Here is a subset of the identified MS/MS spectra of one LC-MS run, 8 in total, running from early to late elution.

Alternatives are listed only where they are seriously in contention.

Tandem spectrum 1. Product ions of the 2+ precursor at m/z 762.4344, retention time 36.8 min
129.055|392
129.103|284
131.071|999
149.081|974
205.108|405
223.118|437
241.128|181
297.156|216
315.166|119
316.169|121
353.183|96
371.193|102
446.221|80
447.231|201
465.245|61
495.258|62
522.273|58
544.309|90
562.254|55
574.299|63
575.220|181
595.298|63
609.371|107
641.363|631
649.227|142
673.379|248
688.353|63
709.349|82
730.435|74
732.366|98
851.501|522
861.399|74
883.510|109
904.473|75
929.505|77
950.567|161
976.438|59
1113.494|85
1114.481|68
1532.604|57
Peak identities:
- y1-H2O, 129.103
- int. PPTAQ, 495.258
- y5, 544.309
- b5, 574.299
- b6-CH4SO, 609.371
- y6, 641.363
- b6, 673.379
- prec-CH4SO²⁺, 730.435
- y8, 851.501
- b8, 883.510
- y9, 950.567
Possible sequences:
- ALM(ox)NKVPLPPTAQK 90%
Precursor error: +0.1 ppm; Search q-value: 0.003

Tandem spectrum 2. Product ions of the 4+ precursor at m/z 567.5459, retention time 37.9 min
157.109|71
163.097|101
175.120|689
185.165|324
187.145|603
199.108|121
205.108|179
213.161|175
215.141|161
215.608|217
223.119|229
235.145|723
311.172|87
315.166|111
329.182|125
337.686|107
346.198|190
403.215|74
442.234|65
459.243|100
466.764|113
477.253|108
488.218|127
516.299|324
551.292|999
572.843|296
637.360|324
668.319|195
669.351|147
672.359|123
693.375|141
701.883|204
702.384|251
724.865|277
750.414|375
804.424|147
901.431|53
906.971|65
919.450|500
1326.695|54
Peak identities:
- y1-H2O, 157.109
- y1, 175.120
- a2, 235.145
- y7²⁺, 466.764
- y8²⁺, 516.299
- y9²⁺, 572.843
- y10²⁺, 637.360
- y11-NH3²⁺, 693.375
- y11²⁺, 701.883
- y11²⁺ M+1, 702.384
- y12²⁺, 750.414
Possible sequences:
- YVKEM(ox)TPEEIVNSRPFRR 90%
Precursor error: +0.7 ppm; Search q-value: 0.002

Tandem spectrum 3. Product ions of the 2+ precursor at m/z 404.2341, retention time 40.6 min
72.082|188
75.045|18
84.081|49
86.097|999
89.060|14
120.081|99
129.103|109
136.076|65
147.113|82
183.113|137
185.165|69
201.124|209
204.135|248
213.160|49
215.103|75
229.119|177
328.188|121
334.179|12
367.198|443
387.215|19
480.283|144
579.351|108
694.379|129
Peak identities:
- imm. V, 72.082
- imm. K-NH3, 84.081
- imm. L/I, 86.097
- y1-H2O, 129.103
- imm. Y, 136.076
- y1, 147.113
- int. VI-CO, 185.165
- a2, 201.124
- y2, 204.135
- int. VI, 213.160
- int. DV, 215.103
- b2, 229.119
- b3, 328.188
- int. IYG, 334.179
- y3, 367.198
- y4, 480.283
- y5, 579.351
- y6, 694.379
Possible sequences:
- LDVIYGK 99%
Precursor error: -0.2 ppm; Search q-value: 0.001

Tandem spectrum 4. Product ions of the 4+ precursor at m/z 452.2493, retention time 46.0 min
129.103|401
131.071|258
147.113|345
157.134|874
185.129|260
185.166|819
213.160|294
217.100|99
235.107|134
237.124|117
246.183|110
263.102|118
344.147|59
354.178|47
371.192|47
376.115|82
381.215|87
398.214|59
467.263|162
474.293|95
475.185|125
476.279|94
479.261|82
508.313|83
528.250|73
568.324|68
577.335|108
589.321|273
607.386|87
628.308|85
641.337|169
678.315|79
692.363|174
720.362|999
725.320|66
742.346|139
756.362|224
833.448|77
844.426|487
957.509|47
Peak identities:
- y1-H2O, 129.103
- y1, 147.113
- y8²⁺, 476.279
- y4, 508.313
- y5, 607.386
- b5, 628.308
- b6-NH3, 725.320
- b6, 742.346
Possible sequences:
- IRDENNLTDKVTFLK 90%
Precursor error: -0.1 ppm; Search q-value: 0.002

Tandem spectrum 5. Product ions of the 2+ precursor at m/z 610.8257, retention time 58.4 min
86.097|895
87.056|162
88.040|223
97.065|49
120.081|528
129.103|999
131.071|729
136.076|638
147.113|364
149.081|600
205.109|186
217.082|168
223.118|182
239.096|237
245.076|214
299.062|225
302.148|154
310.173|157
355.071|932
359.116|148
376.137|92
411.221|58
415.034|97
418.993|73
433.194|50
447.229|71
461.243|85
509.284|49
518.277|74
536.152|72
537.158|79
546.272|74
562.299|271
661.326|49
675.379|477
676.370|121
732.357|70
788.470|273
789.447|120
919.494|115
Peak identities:
- imm. L/I, 86.097
- imm. F, 120.081
- b3, 302.148
- b4, 433.194
- y4, 461.243
- a5, 518.277
- b5, 546.272
- y5, 562.299
- y6, 675.379
- y7, 788.470
- y8, 919.494
Possible sequences:
- FGPMILTAQSR 99%
Precursor error: -1.2 ppm; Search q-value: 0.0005

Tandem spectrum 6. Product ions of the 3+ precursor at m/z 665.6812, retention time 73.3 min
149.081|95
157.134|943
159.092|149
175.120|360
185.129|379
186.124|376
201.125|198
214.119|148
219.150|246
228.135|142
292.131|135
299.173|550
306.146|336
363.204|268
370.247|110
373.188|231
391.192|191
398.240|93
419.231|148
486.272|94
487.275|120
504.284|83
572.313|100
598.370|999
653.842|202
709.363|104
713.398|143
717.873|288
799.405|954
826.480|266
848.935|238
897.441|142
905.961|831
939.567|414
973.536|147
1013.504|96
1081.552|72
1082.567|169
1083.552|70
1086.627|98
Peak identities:
- a2, 157.134
- y1, 175.120
- b2, 185.129
- int. NV-CO, 186.124
- int. NV, 214.119
- int. IN, 228.135
- int. YQ, 292.131
- b3, 299.173
- a4, 370.247
- b4, 398.240
- y10²⁺, 572.313
- y11²⁺, 653.842
- y12-NH3²⁺, 709.363
- y12²⁺, 717.873
- y13²⁺, 799.405
- y14²⁺, 848.935
- y15-NH3²⁺, 897.441
- y15²⁺, 905.961
- y9-NH3, 1013.504
Possible sequences:
- AINVYQYILEEGGRVDR 90%
Precursor error: -0.2 ppm; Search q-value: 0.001

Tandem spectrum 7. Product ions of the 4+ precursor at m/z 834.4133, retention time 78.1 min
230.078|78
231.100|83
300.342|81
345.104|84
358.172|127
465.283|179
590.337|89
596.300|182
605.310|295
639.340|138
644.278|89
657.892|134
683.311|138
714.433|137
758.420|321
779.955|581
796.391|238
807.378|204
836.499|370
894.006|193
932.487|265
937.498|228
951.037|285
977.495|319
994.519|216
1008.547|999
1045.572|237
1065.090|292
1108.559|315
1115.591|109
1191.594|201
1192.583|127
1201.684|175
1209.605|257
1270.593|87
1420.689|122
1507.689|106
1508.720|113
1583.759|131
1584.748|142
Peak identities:
- b3, 358.172
- b6, 683.311
- b7, 796.391
- y7, 807.378
- y9, 977.495
- y13, 1420.689
- y14, 1583.759
Possible sequences:
- NKDNPNILEITEEQIYNSELGISDDNKTK 90%
Precursor error: +0.9 ppm; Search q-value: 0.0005

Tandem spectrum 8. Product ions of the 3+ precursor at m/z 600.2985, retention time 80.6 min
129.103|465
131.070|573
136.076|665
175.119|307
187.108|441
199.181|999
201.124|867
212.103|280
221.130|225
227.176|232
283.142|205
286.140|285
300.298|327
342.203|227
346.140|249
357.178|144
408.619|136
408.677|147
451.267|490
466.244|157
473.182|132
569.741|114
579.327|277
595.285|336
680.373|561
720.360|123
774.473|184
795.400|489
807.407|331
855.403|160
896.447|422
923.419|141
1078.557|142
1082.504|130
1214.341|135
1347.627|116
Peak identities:
- imm. Y, 136.076
- y1, 175.119
- a2, 199.181
- b2, 227.176
- b3, 342.203
- y3, 451.267
- y4, 579.327
- y5, 680.373
- y6, 795.400
- y7, 896.447
Possible sequences:
- LIDLEDGFTDTQYIR 99%
Precursor error: -2.7 ppm; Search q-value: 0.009

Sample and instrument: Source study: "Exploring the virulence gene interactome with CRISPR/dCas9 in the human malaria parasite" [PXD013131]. Origin (species): Plasmodium falciparum 3D7. Sample details: strain: 3D7. Cleavage enzyme: trypsin. Fragmentation by HCD; spectra measured on Q Exactive HF-X.